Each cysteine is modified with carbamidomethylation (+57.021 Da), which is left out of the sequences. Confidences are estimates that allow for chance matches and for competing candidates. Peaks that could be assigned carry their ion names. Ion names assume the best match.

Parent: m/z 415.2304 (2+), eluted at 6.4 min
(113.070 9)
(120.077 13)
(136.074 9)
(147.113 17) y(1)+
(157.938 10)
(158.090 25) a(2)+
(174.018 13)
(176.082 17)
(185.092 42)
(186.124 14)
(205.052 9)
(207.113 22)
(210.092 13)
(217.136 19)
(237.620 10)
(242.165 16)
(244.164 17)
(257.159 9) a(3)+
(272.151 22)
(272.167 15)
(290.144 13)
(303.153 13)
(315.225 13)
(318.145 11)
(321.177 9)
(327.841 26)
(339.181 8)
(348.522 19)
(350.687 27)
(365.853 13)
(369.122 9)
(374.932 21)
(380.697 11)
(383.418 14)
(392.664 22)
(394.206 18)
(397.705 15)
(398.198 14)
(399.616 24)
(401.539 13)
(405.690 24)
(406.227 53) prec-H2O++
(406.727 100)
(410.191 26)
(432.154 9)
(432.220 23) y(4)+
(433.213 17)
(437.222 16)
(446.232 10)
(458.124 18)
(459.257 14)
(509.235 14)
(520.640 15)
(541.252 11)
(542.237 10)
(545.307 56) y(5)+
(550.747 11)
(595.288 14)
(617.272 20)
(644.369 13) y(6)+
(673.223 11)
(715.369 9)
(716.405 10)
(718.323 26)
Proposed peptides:
  NAVIGNNK (prob. 98%)
Formula: C34H60N12O12; Precursor mass error: +1.1 ppm; Share of listed intensity explained: 17%; Cleavages seen: 4 of 7; Protein match: Armadillo repeat-containing protein 8 (ARMC8, Q8IUR7); Location: 45-52

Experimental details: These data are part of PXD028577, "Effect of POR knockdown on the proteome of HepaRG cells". Taxonomy: Homo sapiens. Sample details: strain: HepaRG; material: differentiated HepaRG cells. Proteins were subjected to digestion with trypsin. Instrument of acquisition: 6550 iFunnel Q-TOF LC/MS.